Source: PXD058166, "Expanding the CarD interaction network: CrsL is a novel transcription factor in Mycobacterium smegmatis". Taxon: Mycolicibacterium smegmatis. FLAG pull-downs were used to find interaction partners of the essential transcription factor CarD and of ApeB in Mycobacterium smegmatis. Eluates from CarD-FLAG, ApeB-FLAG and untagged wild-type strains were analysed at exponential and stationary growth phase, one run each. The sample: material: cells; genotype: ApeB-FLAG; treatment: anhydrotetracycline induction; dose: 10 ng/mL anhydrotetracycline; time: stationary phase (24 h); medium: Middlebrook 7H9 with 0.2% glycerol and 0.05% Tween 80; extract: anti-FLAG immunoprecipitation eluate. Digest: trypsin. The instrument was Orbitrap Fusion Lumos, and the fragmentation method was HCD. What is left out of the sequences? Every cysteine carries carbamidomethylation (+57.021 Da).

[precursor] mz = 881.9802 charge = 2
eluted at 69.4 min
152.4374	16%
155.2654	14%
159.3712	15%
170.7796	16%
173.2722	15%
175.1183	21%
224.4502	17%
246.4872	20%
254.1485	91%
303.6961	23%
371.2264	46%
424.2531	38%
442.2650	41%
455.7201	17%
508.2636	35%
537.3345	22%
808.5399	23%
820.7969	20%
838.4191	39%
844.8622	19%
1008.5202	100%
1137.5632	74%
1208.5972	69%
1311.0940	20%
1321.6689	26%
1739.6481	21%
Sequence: ATVVALAEGLQTTFWR (confidence 0.99)
PTMs: none; Theoretical neutral mass: 1761.9414 Da; Precursor mass error: +2.5 ppm; Explained intensity: 67%; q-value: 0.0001; Observed mass: 1761.946 Da
Peak assignments:
152.4374	16% ?
155.2654	14% ?
159.3712	15% ?
170.7796	16% ?
173.2722	15% ?
175.1183	21% y1
224.4502	17% ?
246.4872	20% ?
254.1485	91% b3-18
303.6961	23% ?
371.2264	46% b4
424.2531	38% b5-18
442.2650	41% b5
455.7201	17% ?
508.2636	35% y3
537.3345	22% b6-18
808.5399	23% ?
820.7969	20% ?
838.4191	39% y6
844.8622	19% ?
1008.5202	100% y8
1137.5632	74% y9
1208.5972	69% y10
1311.0940	20% ?
1321.6689	26% ?
1739.6481	21% ?